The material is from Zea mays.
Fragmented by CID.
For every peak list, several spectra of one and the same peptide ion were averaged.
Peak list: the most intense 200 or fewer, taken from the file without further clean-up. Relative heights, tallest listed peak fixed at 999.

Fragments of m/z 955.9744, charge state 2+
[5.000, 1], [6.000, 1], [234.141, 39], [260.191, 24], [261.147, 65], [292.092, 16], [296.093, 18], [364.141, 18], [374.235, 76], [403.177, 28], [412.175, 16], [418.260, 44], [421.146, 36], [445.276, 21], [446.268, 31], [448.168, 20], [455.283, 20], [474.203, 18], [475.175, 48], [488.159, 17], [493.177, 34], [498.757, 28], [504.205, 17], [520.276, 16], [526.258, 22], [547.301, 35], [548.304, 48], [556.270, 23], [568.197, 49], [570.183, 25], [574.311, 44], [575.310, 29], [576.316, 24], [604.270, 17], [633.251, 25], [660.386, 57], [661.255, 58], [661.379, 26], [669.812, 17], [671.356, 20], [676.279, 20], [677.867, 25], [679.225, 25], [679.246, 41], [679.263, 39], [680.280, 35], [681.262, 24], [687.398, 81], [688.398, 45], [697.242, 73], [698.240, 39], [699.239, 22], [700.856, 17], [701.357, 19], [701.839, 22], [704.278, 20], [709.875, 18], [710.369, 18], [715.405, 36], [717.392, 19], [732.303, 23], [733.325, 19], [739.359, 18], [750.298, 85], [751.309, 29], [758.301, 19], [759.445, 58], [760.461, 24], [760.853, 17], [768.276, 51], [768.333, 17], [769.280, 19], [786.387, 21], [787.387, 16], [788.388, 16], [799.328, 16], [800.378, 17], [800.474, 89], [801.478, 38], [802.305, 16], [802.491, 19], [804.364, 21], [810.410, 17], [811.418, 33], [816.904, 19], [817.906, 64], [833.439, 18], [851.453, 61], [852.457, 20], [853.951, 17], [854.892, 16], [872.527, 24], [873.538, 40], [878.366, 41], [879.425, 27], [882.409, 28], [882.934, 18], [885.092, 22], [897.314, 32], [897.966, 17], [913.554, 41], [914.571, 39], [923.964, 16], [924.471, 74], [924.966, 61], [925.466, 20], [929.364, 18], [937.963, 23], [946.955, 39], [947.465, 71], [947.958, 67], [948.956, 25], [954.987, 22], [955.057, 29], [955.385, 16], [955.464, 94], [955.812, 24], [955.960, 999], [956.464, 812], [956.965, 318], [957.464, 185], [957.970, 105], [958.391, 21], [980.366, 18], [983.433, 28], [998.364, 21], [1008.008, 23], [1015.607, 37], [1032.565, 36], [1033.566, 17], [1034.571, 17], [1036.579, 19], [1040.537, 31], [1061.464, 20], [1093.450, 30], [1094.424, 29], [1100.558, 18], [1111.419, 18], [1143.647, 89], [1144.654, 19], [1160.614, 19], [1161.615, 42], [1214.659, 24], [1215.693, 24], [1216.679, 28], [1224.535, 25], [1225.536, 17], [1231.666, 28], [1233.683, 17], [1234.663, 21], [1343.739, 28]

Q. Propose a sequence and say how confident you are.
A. M[Oxidation]GSFEEAETLLLEALNK (99%)

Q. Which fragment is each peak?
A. 261.147 is y2, 292.092 is b3, 364.141 is internal SFE, 374.235 is y3, 421.146 is b4-H2O, 445.276 is y4, 504.205 is b5-CH4SO, 568.197 is b5, 574.311 is y5, 575.310 is y5 iso1, 633.251 is b6-CH4SO, 679.246 is b6-H2O, 687.398 is y6, 688.398 is y6 iso1, 697.242 is b6, 698.240 is b6 iso1, 699.239 is b6 iso2, 704.278 is b7-CH4SO, 768.276 is b7, 769.280 is b7 iso1, 800.474 is y7, 801.478 is y7 iso1, 802.491 is y7 iso2, 810.410 is y14²⁺, 853.951 is y15²⁺, 897.314 is b8, 913.554 is y8, 914.571 is y8 iso1, 923.964 is precursor-CH4SO²⁺, 946.955 is precursor-H2O²⁺, 947.465 is precursor-NH3²⁺, 947.958 is precursor-NH3²⁺ iso1, 955.960 is precursor²⁺, 956.464 is precursor²⁺ iso1, 956.965 is precursor²⁺ iso2, 957.464 is precursor²⁺ iso3, 980.366 is b9-H2O, 998.364 is b9, 1093.450 is b10-H2O, 1111.419 is b10, 1143.647 is y10, 1144.654 is y10 iso1, 1214.659 is y11, 1224.535 is b11, 1225.536 is b11 iso1, 1343.739 is y12

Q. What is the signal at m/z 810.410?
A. The peak at m/z 810.410 is assigned to y14²⁺, which represents the last 14 residues (FEEAETLLLEALNK), charge 2+.